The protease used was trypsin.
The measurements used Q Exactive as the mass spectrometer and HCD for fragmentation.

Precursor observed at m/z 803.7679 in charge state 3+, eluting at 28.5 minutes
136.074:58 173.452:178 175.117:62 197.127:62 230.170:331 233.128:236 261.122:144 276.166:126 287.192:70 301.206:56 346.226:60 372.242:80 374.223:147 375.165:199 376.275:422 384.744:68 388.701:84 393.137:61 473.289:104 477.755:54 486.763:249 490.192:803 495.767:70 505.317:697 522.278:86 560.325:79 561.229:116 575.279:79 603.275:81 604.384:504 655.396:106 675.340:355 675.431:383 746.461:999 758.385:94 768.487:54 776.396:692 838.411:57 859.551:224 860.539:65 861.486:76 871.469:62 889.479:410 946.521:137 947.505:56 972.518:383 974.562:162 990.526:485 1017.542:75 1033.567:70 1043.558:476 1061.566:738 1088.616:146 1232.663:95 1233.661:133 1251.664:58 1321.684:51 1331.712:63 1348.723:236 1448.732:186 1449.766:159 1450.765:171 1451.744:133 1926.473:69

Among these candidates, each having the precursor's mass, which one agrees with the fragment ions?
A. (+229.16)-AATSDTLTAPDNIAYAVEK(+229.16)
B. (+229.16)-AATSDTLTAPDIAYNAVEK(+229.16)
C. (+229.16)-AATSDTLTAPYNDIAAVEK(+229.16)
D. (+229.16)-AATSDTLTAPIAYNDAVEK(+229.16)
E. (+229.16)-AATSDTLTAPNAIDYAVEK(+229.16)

C fits best.

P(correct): 99%
Fragment ions: {"746.46": "y5", "490.19": "internal-PYND", "1061.57": "b9", "505.32": "y2", "776.40": "b6", "604.38": "y3", "990.53": "b8", "1043.56": "b9-H2O", "376.28": "y1", "889.48": "b7", "675.43": "y4", "972.52": "b8-H2O", "675.34": "b5", "230.17": "whole tag", "1348.72": "y10", "233.13": "internal-PY-CO", "859.55": "y6", "375.17": "internal-PYN", "974.56": "y7", "1088.62": "y8", "261.12": "internal-PY", "1233.66": "y9-H2O", "473.29": "b3", "758.39": "b6-H2O", "603.28": "internal-PYNDI", "372.24": "b2", "560.33": "b4", "861.49": "a7", "1033.57": "a9", "1331.71": "y10-NH3", "871.47": "b7-H2O", "393.14": "internal-YND", "136.07": "immonium Y", "1251.66": "y9", "301.21": "b1", "1321.68": "b11"}